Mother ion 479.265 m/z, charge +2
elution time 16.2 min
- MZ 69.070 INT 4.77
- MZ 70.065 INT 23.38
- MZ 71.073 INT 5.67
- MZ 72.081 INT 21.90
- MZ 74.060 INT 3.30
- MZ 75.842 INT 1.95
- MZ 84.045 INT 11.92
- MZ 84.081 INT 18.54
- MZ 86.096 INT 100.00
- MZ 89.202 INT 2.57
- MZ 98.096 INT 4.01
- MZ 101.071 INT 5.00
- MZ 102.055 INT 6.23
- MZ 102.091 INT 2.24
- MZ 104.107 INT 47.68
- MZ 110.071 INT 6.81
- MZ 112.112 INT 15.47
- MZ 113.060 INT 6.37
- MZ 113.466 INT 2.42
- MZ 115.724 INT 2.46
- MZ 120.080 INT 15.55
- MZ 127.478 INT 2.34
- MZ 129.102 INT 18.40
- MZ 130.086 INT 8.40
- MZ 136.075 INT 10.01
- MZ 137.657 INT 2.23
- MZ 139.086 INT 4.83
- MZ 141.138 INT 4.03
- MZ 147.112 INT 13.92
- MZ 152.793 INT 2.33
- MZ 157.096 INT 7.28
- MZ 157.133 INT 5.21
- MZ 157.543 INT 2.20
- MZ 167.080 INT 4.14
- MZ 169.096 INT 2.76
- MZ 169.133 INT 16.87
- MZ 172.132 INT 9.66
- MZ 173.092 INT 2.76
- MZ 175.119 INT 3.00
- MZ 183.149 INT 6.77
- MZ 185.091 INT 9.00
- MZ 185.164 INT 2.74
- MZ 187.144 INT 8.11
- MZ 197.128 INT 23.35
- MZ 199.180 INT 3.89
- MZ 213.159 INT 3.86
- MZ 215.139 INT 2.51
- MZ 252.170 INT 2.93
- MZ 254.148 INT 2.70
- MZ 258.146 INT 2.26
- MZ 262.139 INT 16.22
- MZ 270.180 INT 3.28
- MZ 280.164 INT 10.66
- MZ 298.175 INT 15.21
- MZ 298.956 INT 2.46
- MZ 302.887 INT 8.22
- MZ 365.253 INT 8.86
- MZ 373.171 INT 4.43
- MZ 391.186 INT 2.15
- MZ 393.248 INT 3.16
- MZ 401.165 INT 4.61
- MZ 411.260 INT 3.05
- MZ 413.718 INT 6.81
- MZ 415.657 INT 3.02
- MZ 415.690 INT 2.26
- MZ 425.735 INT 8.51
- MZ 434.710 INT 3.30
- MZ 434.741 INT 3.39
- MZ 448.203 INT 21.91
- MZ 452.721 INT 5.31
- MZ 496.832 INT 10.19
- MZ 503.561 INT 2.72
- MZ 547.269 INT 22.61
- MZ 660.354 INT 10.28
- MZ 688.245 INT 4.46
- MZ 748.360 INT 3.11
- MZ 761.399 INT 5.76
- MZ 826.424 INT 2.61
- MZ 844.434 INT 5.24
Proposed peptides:
1) [+26.0157]-IGTLVGEDK (0.30)
2) other (0.70)
Precursor neutral mass: 956.515 Da
Fragment assignments:
147.112: y1
262.139: y2
448.203: y4
547.269: y5
660.354: y6
761.399: y7
197.128: b2
298.175: b3
411.260: b4
129.102: y1-H2O
130.086: y1-NH3
373.171: y3-H2O
280.164: b3-H2O
393.248: b4-H2O
112.112: a1
169.133: a2
270.180: a3
157.096: int VG
185.164: int LV-CO
187.144: int TL-CO
213.159: int LV
215.139: int TL
401.165: int VGED
72.081: imm(V)
74.060: imm(T)
84.045: imm(E-H2O)
84.081: imm(K-NH3)
86.096: imm(L/I)
102.055: imm(E)

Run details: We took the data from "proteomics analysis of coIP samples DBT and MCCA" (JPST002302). Species of origin: Mus musculus. The sample: treatment: anti-DBT antibody pull-down. Digestion enzyme: trypsin. MS instrument: Q Exactive | fragmentation: HCD.